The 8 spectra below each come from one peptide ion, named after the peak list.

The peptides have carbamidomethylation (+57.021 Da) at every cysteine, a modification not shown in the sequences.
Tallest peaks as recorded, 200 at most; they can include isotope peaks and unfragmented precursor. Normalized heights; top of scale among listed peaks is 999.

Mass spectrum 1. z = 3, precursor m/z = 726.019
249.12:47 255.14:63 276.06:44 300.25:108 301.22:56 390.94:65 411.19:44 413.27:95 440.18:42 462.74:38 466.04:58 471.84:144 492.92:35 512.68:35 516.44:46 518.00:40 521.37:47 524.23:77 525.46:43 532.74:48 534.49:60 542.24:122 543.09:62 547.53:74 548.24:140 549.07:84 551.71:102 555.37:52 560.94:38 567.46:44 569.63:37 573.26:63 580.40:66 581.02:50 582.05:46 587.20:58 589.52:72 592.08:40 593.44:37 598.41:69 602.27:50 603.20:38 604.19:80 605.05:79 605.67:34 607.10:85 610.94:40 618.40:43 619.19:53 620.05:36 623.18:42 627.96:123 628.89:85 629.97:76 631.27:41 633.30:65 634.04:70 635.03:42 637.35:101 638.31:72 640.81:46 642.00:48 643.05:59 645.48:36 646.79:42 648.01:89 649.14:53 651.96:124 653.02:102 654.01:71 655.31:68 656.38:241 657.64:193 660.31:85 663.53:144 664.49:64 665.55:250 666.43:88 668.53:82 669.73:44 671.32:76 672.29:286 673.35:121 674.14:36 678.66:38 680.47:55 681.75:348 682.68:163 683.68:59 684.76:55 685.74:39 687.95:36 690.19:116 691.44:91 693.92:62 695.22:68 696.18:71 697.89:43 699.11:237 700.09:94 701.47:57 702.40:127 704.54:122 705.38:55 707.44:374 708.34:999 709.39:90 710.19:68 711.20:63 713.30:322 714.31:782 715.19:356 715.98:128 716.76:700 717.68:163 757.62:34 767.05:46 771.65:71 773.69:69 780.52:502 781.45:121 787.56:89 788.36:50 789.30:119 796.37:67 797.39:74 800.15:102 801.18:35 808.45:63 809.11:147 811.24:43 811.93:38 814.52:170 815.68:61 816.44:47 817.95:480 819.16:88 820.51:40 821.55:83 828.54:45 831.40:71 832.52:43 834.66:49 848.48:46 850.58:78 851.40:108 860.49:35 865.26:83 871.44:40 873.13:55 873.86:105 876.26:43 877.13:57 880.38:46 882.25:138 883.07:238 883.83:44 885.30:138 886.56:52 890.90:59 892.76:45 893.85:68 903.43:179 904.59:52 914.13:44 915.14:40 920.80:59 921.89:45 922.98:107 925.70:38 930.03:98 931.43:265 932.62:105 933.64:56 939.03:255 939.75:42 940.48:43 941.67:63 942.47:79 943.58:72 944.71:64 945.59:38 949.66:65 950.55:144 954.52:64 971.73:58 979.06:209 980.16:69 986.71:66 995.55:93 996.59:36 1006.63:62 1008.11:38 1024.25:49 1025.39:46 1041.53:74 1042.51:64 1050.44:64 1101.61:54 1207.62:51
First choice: SVLLEGNTPSQM(ox)STPNLDEK
Assignment confidence: high, 99%
Precursor neutral mass: 2175.035 Da
Annotated peaks: {"817.95": "y15++", "681.75": "y12++", "713.30": "b7+", "939.03": "y17++", "903.43": "y8+", "814.52": "b8+", "882.25": "y16++", "542.24": "b5+", "789.30": "y14++", "300.25": "b3+", "637.35": "b12++", "413.27": "b4+", "995.55": "y18++", "1050.44": "y9+", "815.68": "b8+ isotope", "904.59": "y8+ isotope"}

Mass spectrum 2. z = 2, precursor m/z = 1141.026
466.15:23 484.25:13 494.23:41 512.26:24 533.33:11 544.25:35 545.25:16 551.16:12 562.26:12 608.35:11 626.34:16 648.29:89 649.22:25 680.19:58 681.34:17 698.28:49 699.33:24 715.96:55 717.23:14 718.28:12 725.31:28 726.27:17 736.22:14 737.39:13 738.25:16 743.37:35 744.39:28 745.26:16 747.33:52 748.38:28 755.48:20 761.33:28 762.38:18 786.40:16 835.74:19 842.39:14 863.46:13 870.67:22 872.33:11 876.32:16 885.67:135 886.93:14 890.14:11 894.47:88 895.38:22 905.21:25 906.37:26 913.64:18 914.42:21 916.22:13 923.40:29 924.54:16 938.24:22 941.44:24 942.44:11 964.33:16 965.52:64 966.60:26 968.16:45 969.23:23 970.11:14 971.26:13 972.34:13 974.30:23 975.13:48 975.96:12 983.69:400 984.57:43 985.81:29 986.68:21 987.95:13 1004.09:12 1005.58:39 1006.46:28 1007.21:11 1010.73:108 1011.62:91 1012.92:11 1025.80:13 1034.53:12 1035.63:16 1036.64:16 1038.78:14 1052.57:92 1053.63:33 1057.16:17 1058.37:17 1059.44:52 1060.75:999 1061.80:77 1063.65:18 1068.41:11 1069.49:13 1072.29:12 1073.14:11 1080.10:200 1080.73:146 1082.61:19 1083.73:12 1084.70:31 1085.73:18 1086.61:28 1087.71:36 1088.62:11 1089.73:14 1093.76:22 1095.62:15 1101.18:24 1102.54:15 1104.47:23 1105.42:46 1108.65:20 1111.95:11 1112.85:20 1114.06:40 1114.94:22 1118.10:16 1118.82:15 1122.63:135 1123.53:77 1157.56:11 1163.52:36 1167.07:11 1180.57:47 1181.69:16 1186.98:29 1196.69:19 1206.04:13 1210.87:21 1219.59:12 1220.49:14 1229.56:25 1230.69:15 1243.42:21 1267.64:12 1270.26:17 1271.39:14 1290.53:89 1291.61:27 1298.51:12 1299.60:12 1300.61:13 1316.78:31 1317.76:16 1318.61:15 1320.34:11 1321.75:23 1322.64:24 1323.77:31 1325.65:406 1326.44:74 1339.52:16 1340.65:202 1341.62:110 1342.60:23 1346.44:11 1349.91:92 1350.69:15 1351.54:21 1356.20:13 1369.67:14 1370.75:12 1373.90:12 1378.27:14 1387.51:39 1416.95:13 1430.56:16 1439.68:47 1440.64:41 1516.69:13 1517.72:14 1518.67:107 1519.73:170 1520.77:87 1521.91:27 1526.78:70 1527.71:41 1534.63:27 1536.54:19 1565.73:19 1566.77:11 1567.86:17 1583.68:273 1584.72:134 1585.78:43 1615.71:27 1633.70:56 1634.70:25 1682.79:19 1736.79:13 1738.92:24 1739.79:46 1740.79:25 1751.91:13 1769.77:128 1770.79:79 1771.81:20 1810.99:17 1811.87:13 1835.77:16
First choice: EGEPVWGSVCQSAFVSDEVAK
Assignment confidence: high, 99%
Precursor neutral mass: 2280.037 Da
Annotated peaks: {"983.69": "y18++", "1583.68": "y15+", "1340.65": "y12+", "885.67": "y16++", "1584.72": "y15+ isotope", "1769.77": "y16+", "1341.62": "y12+ isotope", "1052.57": "y10+", "648.29": "y6+", "894.47": "y8+", "1770.79": "y16+ isotope", "1526.78": "y14+", "965.52": "y9+", "1633.70": "b15+", "747.33": "y7+", "698.28": "b6+", "1439.68": "y13+", "1180.57": "y11+", "1527.71": "y14+ isotope", "1440.64": "y13+ isotope", "494.23": "b5-H2O+", "1387.51": "b13+", "1163.52": "y11-NH3+", "544.25": "y5-NH3+", "1053.63": "y10+ isotope", "923.40": "b9-H2O+", "748.38": "y7+ isotope", "1534.63": "b14+", "1615.71": "b15-H2O+", "966.60": "y9+ isotope", "1229.56": "b11+", "1634.70": "b15+ isotope", "649.22": "y6+ isotope", "1322.64": "y12-H2O+", "941.44": "b9+", "699.33": "b6+ isotope", "512.26": "b5+", "895.38": "y8+ isotope", "1181.69": "y11+ isotope", "545.25": "y5-NH3+ isotope", "924.54": "b9-H2O+ isotope", "1230.69": "b11+ isotope", "942.44": "b9+ isotope"}

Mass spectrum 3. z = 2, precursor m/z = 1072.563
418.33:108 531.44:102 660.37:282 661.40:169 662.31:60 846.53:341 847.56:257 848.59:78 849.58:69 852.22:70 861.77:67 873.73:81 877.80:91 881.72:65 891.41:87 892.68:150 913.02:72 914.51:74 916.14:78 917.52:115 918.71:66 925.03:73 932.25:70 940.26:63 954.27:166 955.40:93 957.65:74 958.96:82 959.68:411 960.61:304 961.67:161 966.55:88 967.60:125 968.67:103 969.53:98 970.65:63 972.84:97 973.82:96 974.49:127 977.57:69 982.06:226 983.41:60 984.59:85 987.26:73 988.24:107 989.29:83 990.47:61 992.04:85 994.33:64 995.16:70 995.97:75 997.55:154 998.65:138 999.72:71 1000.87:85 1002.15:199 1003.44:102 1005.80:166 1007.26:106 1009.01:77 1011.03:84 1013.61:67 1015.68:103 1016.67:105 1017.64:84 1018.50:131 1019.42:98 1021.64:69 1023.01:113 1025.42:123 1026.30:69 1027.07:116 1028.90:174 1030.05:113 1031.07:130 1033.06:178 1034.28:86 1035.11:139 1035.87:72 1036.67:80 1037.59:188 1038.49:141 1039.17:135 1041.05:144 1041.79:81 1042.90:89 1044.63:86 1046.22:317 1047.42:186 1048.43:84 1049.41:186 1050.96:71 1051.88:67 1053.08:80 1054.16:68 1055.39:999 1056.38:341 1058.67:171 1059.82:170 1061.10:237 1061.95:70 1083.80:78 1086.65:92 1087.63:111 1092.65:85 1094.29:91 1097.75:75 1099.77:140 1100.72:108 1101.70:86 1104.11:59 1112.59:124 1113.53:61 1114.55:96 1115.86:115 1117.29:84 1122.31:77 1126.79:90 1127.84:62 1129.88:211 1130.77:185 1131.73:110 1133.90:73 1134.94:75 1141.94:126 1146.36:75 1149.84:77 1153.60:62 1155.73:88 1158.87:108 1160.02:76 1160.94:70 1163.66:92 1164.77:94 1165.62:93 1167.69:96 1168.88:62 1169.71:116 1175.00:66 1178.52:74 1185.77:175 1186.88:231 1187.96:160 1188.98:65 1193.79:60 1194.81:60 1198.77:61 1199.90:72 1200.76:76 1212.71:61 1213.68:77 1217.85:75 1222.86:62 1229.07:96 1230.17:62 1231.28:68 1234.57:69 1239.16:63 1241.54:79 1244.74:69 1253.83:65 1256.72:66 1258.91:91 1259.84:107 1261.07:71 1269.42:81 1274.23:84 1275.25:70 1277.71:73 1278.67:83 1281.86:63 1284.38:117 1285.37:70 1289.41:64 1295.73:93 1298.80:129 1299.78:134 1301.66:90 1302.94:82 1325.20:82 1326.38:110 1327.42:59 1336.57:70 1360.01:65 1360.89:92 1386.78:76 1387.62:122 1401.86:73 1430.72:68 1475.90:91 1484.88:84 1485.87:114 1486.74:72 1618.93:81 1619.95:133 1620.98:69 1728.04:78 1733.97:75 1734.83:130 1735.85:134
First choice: VVLVDGSDTEAVLWELSVGR
Assignment confidence: fairly high, 90%
Precursor neutral mass: 2143.111 Da
Annotated peaks: {"959.68": "y8+", "846.53": "y7+", "960.61": "y8+ isotope", "660.37": "y6+", "1129.88": "y10+", "1130.77": "y10+ isotope", "1185.77": "b12+", "1058.67": "y9+", "997.55": "b10-H2O+", "1298.80": "b13+", "418.33": "y4+", "1015.68": "b10+", "531.44": "y5+", "1167.69": "b12-H2O+", "1086.65": "b11+", "1258.91": "y11+", "1484.88": "b14+", "1618.93": "y15+", "1733.97": "y16+", "1168.88": "b12-H2O+ isotope"}

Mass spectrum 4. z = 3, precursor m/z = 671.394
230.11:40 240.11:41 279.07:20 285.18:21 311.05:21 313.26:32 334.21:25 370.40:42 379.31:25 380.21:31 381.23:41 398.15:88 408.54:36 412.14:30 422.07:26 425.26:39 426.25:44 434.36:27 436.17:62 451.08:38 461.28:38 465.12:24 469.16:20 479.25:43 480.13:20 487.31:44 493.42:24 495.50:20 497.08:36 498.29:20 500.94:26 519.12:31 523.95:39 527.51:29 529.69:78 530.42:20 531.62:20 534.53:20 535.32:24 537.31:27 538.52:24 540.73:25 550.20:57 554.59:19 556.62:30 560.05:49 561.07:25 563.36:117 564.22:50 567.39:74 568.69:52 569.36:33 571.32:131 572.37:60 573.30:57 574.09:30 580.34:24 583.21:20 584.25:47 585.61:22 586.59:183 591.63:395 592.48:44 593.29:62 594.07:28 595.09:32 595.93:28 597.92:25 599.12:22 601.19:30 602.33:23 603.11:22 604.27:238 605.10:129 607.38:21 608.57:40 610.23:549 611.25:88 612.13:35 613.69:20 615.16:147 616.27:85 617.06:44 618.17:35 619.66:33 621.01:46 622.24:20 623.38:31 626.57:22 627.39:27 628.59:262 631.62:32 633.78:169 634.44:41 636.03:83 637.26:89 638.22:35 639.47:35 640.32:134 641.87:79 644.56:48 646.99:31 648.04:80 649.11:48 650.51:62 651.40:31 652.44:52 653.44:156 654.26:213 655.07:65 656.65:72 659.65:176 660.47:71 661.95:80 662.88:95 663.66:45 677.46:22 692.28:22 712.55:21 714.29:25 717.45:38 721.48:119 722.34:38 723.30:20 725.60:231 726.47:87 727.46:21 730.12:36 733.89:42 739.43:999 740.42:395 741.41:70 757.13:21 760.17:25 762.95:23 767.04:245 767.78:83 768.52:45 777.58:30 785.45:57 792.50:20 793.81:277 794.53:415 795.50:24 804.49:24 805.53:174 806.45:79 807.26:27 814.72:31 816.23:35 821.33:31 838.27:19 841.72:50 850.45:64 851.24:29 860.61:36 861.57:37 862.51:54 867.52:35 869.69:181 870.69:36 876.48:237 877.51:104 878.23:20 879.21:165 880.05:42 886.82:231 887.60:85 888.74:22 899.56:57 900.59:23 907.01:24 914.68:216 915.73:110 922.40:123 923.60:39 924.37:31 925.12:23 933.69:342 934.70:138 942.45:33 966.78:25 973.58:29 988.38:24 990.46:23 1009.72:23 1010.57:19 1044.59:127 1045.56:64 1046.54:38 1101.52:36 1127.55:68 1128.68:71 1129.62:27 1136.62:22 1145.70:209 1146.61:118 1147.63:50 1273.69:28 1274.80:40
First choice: LAAGLHLEAPATKPAPAQKK
Assignment confidence: high, 99%
Precursor neutral mass: 2011.160 Da
Annotated peaks: {"739.43": "y7+", "610.23": "y18+++", "740.42": "y7+ isotope", "933.69": "b19++", "793.81": "y15++", "628.59": "b13-H2O++", "604.27": "y12++ or y18-H2O+++", "876.48": "b9+", "725.60": "y14++", "914.68": "y18++", "1145.70": "b12+", "586.59": "y17+++", "869.69": "b18++", "805.53": "b8+ or b17++", "633.78": "y19+++", "879.21": "y17++", "571.32": "y5+", "1044.59": "b11+", "721.48": "b15++ or y7-H2O+", "1146.61": "b12+ isotope", "563.36": "b6+", "877.51": "b9+ isotope", "637.26": "b13++", "1045.56": "b11+ isotope", "572.37": "y5+ isotope", "564.22": "b6+ isotope", "426.25": "b5+", "867.52": "y8+", "313.26": "b4+", "973.58": "b10+", "1273.69": "b13+"}

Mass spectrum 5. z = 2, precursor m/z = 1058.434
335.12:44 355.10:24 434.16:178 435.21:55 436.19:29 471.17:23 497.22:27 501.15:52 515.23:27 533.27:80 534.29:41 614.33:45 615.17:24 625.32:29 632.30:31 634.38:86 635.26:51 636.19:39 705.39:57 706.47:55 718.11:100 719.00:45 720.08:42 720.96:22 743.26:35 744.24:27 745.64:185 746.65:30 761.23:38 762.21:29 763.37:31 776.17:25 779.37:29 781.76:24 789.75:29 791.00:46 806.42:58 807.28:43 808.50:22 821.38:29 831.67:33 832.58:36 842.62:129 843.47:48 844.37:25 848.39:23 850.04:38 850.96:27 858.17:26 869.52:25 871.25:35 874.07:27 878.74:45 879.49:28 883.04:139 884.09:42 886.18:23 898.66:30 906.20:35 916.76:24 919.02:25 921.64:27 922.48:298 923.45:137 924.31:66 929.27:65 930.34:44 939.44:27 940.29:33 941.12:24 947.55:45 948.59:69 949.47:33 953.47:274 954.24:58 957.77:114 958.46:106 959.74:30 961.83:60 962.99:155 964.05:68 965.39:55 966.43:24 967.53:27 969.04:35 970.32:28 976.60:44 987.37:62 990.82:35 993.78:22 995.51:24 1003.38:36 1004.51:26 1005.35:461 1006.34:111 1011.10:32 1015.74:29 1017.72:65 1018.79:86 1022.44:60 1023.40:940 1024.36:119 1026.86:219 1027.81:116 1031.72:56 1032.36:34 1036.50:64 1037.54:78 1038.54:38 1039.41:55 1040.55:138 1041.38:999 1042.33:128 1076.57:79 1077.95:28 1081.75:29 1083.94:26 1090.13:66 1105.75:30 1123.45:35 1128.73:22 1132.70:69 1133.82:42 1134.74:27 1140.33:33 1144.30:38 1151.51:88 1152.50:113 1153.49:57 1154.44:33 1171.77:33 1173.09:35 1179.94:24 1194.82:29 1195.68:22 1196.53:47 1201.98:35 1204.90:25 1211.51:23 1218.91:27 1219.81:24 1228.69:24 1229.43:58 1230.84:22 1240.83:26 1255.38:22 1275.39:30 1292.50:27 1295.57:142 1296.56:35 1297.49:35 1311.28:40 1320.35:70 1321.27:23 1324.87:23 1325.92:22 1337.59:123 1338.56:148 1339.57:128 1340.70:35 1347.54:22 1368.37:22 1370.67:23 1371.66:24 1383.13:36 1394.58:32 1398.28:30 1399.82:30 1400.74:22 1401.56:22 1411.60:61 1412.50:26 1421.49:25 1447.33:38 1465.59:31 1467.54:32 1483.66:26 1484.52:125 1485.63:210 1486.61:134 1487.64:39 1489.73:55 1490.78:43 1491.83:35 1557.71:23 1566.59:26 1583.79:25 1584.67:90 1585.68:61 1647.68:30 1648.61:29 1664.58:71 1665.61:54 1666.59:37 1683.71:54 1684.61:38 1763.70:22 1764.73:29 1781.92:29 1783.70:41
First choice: SDGTGDVM(ox)WDDDTATVVCR
Assignment confidence: fairly high, 90%
Precursor neutral mass: 2114.853 Da
Annotated peaks: {"434.16": "y3+", "1484.52": "y12+", "1337.59": "y11+", "957.77": "y17++", "1151.51": "y10+", "634.38": "y5+", "1664.58": "b16-H2O+", "1036.50": "y9+", "806.42": "y7+", "705.39": "y6+", "435.21": "y3+ isotope", "965.39": "b9+", "1665.61": "b16-H2O+ isotope", "335.12": "y2+", "761.23": "b8-H2O+", "632.30": "b7+", "779.37": "b8+", "966.43": "b9+ isotope", "1763.70": "b17-H2O+"}

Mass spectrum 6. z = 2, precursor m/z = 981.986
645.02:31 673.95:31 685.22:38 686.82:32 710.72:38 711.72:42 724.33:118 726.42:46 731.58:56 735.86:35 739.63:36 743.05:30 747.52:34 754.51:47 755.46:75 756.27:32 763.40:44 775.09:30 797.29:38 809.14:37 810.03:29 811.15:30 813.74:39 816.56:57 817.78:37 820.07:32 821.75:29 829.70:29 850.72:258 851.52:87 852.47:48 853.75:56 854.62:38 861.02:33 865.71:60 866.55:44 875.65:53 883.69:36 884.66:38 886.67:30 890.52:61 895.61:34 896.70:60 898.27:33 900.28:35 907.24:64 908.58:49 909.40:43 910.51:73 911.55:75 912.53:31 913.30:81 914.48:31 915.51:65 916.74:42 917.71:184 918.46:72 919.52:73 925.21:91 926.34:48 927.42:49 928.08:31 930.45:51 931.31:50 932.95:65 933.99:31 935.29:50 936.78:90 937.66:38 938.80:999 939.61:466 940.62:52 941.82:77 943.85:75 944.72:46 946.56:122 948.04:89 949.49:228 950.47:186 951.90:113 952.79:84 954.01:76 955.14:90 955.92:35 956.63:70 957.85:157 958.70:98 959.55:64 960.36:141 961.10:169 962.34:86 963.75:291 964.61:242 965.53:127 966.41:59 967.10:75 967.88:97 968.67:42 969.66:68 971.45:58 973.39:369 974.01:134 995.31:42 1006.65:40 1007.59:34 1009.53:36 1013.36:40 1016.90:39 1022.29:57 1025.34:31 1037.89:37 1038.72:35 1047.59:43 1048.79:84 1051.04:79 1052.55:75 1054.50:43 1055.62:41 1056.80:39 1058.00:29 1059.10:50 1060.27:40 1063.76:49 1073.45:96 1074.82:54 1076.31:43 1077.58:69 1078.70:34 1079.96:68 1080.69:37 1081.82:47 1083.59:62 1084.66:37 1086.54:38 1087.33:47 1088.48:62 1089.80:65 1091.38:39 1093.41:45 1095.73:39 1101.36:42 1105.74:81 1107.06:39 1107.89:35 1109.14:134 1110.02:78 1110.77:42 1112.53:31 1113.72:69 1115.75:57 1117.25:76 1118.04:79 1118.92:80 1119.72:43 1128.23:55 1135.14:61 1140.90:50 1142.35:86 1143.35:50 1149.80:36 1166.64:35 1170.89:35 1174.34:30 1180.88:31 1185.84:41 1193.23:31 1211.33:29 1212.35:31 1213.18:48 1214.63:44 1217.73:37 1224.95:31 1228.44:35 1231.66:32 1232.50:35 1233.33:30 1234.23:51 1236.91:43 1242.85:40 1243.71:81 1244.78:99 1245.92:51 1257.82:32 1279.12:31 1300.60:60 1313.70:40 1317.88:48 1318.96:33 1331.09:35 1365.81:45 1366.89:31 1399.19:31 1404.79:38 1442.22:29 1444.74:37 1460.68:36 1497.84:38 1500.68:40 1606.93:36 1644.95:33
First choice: RAEQLGAAGGSGSASGSSLSGR
Assignment confidence: fairly high, 90%
Precursor neutral mass: 1961.957 Da
Annotated peaks: {"973.39": "parent-H2O++", "1142.35": "b13+", "911.55": "b10+", "1300.60": "b15+", "1143.35": "b13+ isotope", "726.42": "b7+", "1444.74": "b17+", "912.53": "b10+ isotope"}

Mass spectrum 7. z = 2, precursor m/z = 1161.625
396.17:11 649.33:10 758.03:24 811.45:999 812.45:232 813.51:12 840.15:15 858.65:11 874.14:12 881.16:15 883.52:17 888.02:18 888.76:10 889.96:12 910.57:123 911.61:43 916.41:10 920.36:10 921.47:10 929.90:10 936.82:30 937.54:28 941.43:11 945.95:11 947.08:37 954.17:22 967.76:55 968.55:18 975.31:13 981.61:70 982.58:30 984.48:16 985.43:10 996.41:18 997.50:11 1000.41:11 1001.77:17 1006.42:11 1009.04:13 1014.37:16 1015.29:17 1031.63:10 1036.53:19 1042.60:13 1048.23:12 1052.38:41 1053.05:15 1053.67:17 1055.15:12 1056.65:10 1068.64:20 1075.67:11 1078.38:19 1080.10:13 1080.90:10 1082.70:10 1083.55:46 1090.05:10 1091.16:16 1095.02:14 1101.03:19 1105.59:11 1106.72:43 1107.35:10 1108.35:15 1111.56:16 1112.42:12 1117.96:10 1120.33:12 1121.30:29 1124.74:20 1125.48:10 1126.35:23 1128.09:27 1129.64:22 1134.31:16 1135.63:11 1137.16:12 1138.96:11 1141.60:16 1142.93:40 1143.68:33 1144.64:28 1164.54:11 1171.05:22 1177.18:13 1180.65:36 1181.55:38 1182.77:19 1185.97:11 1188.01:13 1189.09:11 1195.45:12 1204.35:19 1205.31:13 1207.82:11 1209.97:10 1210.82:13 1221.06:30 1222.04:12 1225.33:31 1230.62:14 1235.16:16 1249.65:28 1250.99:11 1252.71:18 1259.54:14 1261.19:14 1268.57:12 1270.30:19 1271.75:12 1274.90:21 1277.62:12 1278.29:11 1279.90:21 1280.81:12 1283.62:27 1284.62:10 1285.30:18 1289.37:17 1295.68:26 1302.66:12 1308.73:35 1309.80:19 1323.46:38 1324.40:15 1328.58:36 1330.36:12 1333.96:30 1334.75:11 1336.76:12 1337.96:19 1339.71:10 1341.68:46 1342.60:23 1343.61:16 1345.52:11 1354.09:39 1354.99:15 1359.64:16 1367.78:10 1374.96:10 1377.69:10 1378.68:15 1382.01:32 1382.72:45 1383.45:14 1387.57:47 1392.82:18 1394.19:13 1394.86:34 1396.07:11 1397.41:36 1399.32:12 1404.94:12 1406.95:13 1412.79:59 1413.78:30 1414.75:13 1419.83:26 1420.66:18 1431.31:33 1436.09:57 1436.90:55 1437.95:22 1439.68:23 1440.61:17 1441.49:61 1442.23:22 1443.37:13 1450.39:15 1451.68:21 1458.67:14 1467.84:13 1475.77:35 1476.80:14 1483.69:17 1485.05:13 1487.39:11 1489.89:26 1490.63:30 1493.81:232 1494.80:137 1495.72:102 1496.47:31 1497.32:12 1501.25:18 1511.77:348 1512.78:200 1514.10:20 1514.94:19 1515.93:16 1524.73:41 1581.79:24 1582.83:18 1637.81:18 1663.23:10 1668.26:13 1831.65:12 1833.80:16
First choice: LLGSAATALSEGAQAAVPGPAASGVR
Assignment confidence: fairly high, 90%
Precursor neutral mass: 2321.235 Da
Annotated peaks: {"811.45": "y9+", "1511.77": "b17+", "1493.81": "b17-H2O+", "812.45": "y9+ isotope", "1512.78": "b17+ isotope", "910.57": "y10+", "981.61": "y11+", "1412.79": "b16+", "1341.68": "b15+", "911.61": "y10+ isotope", "1524.73": "y17+", "1180.65": "y13+", "1308.73": "y15+", "1394.86": "b16-H2O+", "1413.78": "b16+ isotope", "982.58": "y11+ isotope", "1419.83": "y16-H2O+", "1342.60": "b15+ isotope", "1124.74": "b13-H2O+", "1309.80": "y15+ isotope", "1420.66": "y16-H2O+ isotope"}

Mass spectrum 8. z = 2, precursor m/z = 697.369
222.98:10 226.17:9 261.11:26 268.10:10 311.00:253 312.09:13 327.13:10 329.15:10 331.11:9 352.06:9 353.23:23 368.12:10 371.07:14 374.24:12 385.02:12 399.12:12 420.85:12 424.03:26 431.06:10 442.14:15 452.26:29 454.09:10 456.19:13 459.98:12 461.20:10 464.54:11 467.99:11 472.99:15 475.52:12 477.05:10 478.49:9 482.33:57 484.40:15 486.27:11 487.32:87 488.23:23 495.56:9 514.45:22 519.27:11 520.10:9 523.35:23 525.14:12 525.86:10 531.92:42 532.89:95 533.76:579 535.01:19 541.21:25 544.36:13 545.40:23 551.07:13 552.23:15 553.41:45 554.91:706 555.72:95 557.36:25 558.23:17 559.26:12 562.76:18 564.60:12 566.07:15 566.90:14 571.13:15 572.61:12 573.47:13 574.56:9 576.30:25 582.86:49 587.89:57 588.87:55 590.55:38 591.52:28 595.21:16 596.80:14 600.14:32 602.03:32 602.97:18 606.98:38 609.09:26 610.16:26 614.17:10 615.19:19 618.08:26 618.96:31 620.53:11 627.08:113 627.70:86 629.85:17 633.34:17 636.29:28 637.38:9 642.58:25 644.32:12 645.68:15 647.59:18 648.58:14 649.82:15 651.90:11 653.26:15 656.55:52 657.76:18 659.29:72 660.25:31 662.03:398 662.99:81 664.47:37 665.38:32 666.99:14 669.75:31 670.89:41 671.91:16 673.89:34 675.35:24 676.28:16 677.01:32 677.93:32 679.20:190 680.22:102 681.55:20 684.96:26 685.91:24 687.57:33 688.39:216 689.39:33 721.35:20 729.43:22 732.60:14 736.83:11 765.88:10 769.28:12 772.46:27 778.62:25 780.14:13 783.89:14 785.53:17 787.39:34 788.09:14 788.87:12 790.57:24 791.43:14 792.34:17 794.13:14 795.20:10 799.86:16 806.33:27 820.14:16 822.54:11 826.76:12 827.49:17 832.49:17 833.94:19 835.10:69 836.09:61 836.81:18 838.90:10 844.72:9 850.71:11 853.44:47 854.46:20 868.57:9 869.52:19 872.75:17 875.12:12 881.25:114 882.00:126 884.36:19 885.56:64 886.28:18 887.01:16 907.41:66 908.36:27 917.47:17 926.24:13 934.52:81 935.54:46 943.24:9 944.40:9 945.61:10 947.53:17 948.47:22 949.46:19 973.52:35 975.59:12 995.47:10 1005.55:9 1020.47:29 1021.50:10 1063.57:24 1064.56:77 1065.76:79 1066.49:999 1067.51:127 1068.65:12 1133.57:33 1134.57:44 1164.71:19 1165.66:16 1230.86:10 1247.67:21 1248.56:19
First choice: ASATEFKGDLLNK
Assignment confidence: high, 99%
Precursor neutral mass: 1392.723 Da
Annotated peaks: {"662.03": "y12++", "688.39": "parent-H2O++", "487.32": "y4+", "934.52": "y8+", "659.29": "y6+", "907.41": "b9+", "935.54": "y8+ isotope", "787.39": "y7+", "1133.57": "b11+", "660.25": "y6+ isotope", "1020.47": "b10+", "908.36": "b9+ isotope", "261.11": "y2+", "1063.57": "y9+", "488.23": "y4+ isotope", "1247.67": "b12+", "1248.56": "b12+ isotope", "1021.50": "b10+ isotope"}

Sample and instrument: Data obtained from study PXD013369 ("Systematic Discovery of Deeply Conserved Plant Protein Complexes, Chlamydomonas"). This one is from Chlamydomonas reinhardtii. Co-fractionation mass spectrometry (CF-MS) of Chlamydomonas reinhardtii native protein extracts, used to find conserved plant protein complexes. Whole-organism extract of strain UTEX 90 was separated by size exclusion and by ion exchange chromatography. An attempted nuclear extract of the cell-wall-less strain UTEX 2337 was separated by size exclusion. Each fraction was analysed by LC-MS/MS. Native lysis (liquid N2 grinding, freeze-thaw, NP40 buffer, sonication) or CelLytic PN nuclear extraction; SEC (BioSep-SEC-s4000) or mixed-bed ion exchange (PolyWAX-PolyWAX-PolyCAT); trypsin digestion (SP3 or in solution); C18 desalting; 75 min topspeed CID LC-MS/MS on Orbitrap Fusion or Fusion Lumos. Digestion: trypsin. Expect fragment mass errors of up to 0.5 m/z.